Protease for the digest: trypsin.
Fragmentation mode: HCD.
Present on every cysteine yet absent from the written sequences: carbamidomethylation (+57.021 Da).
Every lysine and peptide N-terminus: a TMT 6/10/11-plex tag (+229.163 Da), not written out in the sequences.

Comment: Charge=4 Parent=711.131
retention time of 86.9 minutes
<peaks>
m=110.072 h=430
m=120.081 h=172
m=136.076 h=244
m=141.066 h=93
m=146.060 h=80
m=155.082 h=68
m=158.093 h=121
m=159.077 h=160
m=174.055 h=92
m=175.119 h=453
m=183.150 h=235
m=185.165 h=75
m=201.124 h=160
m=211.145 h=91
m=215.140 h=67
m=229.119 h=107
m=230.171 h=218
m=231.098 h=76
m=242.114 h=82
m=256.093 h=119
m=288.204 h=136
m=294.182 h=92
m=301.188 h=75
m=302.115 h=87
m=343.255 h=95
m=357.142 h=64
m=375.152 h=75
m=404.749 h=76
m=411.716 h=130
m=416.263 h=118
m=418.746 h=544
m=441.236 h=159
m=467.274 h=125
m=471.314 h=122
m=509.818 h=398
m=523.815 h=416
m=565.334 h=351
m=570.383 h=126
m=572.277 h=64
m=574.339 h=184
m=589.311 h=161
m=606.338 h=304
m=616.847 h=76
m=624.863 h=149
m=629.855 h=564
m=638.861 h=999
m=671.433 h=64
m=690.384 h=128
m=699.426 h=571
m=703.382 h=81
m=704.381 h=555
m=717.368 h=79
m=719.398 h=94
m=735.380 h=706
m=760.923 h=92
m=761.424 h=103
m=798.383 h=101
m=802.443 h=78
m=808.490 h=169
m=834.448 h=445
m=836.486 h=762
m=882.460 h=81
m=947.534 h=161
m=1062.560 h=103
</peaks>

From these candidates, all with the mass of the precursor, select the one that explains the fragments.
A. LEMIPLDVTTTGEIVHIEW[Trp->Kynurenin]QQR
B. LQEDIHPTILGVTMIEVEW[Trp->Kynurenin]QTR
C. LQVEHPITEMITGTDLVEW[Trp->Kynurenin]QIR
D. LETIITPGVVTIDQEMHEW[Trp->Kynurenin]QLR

Pick C, LQVEHPITEMITGTDLVEW[Trp->Kynurenin]QIR.

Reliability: high
Peak identities: 110.072 (H immonium), 141.066 (int TG-H2O), 158.093 (y1-NH3), 159.077 (int TG), 175.119 (y1), 183.150 (int PI-CO), 201.124 (int VE-CO), 211.145 (int PI), 215.140 (int IT), 229.119 (int VE), 230.171 (cleaved tag), 231.098 (int TE), 288.204 (y2), 343.255 (b1), 375.152 (int TGTD), 416.263 (y3), 418.746 (b5++), 441.236 (int PITE), 467.274 (b6++), 471.314 (b2), 523.815 (b7++), 565.334 (b8-H2O++), 570.383 (b3), 572.277 (int PITEM), 574.339 (b8++), 589.311 (y4-NH3), 606.338 (y4), 629.855 (b9-H2O++), 638.861 (b9++), 671.433 (a4), 699.426 (b4), 704.381 (b10++), 717.368 (y5-H2O), 735.380 (y5), 760.923 (b11++), 761.424 (b11++ iso1), 802.443 (b12-H2O++), 808.490 (a5), 834.448 (y6), 836.486 (b5), 947.534 (y7), 1062.560 (y8)